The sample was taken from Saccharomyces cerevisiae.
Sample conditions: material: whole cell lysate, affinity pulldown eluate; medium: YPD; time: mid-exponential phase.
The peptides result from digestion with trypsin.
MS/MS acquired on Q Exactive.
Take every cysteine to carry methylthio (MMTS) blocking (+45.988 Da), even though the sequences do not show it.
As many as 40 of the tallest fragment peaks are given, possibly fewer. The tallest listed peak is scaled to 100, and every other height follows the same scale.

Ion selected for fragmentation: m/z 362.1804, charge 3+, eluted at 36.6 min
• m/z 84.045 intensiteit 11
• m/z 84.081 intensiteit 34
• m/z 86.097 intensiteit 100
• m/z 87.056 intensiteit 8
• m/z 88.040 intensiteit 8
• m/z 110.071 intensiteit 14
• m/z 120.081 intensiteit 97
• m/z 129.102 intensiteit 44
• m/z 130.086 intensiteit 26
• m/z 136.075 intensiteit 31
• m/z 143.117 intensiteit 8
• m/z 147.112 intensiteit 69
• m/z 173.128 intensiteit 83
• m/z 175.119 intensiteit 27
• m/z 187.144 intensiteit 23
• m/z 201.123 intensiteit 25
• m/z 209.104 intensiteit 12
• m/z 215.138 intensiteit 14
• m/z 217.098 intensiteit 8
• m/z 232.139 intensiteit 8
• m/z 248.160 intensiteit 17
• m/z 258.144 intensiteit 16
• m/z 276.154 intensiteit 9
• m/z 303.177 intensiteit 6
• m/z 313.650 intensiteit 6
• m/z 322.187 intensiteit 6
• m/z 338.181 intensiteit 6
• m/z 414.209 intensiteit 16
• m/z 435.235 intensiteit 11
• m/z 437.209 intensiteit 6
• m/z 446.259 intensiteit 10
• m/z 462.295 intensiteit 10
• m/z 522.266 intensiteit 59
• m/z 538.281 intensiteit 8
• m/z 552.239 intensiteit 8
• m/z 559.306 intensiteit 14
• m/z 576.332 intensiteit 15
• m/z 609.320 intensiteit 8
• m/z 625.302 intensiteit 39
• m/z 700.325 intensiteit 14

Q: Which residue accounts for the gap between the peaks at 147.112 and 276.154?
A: Taking the difference yields 129.042, in agreement with glutamate (E), residue mass 129.043.

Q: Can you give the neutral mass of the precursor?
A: With 1.00728 as the proton mass, (m/z − 1.00728) × 3 = 1083.519 Da.

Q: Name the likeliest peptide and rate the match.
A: AHLDDSGIEK
Chance of being right: 99%

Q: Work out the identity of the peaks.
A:
- y(1), 147.112
- y(2), 276.154
- y(4), 446.259
- b(2), 209.104
- b(3), 322.187
- b(4), 437.209
- b(5), 552.239
- y(1)-H2O, 129.102
- y(1)-NH3, 130.086
- y(2)-H2O, 258.144
- imm(E-H2O), 84.045
- imm(K-NH3), 84.081
- imm(L/I), 86.097
- imm(D), 88.040
- imm(H), 110.071

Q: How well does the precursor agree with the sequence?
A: The theoretical m/z is 362.1805, which gives an error of -0.3 ppm.

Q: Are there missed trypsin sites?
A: Zero missed sites.

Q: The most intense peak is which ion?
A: The ion at m/z 86.097 is imm(L/I), corresponding to the immonium ion of leucine or isoleucine.